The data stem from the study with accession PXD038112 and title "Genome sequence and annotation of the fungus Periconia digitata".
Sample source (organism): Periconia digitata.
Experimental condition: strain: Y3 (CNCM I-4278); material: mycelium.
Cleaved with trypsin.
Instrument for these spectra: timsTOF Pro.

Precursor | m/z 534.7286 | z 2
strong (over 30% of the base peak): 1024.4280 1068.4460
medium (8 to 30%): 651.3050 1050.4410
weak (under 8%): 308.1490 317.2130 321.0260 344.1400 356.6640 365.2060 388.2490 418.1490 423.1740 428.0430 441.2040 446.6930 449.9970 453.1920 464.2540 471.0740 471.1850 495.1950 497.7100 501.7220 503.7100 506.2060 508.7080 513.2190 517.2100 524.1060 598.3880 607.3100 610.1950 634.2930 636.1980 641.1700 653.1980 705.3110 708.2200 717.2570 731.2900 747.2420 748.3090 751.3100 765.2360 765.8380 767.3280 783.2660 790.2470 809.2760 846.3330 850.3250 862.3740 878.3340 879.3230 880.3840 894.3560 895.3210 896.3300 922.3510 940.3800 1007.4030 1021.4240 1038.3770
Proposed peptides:
* STNDPIAGLK with an iron(III) ion in place of three protons (+52.911 Da); the site is not settled: 40%
* none of these: 60%
Precursor neutral mass: 1067.443 Da
Peak assignments: 317.2130 (y3), 388.2490 (y4), 471.0740 (b4), 598.3880 (y6), 748.3090 (y7-H2O), 809.2760 (b8), 862.3740 (y8-H2O), 880.3840 (y8), 894.3560 (a9), 922.3510 (b9)